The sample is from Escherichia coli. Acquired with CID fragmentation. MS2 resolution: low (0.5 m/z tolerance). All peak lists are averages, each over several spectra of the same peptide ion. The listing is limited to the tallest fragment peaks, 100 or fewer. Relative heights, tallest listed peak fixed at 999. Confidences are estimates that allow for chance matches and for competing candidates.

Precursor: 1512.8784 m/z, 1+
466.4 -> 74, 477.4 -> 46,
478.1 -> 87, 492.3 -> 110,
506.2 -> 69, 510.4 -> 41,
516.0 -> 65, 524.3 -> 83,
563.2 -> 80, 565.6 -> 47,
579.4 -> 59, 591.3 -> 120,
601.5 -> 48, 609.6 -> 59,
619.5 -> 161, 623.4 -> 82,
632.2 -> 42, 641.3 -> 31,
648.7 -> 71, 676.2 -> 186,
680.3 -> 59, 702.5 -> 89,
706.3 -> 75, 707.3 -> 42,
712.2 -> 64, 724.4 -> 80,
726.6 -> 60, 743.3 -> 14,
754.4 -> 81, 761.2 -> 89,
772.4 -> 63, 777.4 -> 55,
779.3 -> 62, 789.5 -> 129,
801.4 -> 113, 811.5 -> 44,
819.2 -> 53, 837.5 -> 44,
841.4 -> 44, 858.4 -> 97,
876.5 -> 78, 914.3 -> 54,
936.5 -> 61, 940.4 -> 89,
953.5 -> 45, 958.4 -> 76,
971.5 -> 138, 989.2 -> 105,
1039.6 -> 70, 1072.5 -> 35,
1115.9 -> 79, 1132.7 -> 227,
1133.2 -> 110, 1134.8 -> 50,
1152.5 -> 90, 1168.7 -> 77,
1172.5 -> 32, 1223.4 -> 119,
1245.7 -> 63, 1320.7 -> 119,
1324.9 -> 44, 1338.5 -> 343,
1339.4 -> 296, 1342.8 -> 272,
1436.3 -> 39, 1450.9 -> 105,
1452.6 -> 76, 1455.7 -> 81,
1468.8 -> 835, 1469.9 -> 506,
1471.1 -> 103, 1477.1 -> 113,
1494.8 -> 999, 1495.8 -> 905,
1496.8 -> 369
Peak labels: y13 at 1455.7; b5 at 478.1; b7 +VV at 676.2; b8 +I at 789.5; b11 +TVY at 1152.5; b12 +A at 1223.4; b13 +D at 1338.5; b10-H2O at 971.5; b13-H2O at 1320.7; a8 at 761.2; precursor-H2O at 1494.8; b13+i at 1339.4
ID: GLPIPVVITVYADR
Confidence: confident
Modifications: none
Formula: C71H117N17O19
Theoretical neutral mass: 1511.8712 Da
Matched intensity: 28%
Backbone bonds with an ion: 7 of 13
From protein: Large ribosomal subunit protein uL11 (rplK, P0A7J7)